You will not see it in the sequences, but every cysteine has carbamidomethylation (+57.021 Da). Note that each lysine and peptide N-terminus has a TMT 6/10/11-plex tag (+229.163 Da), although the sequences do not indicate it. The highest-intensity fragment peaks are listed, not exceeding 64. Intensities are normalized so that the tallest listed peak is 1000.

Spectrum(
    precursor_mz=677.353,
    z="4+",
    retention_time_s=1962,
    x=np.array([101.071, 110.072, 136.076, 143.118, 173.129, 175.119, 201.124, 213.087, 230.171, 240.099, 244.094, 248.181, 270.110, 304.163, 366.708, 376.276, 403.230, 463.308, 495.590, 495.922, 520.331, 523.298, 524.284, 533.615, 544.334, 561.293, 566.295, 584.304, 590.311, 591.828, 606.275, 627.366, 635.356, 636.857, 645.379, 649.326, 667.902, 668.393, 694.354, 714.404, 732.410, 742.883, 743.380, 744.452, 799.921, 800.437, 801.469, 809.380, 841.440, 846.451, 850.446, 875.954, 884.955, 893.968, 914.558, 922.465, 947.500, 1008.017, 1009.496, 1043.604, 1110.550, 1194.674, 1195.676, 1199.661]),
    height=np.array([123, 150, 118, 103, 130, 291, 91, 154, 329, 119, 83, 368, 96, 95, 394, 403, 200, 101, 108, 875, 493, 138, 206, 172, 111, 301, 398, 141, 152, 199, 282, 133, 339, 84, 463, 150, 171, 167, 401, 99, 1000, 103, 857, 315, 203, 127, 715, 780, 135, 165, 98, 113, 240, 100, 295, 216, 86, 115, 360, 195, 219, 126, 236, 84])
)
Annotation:
732.410  y5
801.469  b6
520.331  y3
645.379  b4
376.276  y1
366.708  y5(2+)
635.356  y4
230.171  intact tag
744.452  b5
914.558  b7
1043.604  b8
846.451  y6
627.366  b4-H2O
101.071  imm(Q)
544.334  b3
463.308  y2
714.404  y5-H2O
270.110  internal PDG
947.500  y7
Possible peptides:
1) VTNTVGIEQTGETEATNPDGSK [99%]
Matched intensity: 37%
Residues the ladder does not order: V1-N3, Q9-A15

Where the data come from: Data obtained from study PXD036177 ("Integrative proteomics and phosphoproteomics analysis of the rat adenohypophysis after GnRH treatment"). Sample: Rattus norvegicus. Conditions of this sample: material: adenohypophysis; multiplexed conditions: negative control and GnRH (gonadorelin) treated. For digestion, trypsin was used. Fragmentation was carried out by HCD, with Q Exactive HF as the instrument.